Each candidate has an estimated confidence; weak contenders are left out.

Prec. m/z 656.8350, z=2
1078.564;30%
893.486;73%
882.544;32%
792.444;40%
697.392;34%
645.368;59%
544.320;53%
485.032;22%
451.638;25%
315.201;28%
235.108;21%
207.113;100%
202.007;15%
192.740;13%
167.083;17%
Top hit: SFGQTFTGAQLR
Confidence in the match: 90%
Precursor error: -1.3 ppm; Backbone bonds with an ion: 5 of 11; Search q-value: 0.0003; From protein: Expansin-A1 (EXPA1, Q9C554); Organism: Arabidopsis thaliana; Termini: one end was not made by the enzyme; Residues whose order the peaks leave open: S1-F2, G3-Q4, G8-R12
Matched peaks:
1078.564;30% "y(10)"
893.486;73% "y(8)"
882.544;32% "unassigned"
792.444;40% "y(7)"
697.392;34% "unassigned"
645.368;59% "y(6)"
544.320;53% "y(5)"
485.032;22% "unassigned"
451.638;25% "unassigned"
315.201;28% "unassigned"
235.108;21% "b(2)"
207.113;100% "a(2)"
202.007;15% "unassigned"
192.740;13% "unassigned"
167.083;17% "unassigned"

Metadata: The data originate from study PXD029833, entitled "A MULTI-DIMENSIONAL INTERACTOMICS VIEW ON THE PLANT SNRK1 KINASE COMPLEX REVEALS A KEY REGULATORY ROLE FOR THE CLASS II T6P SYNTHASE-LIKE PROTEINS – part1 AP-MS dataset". The sample comes from Arabidopsis thaliana. Digestion protease: trypsin.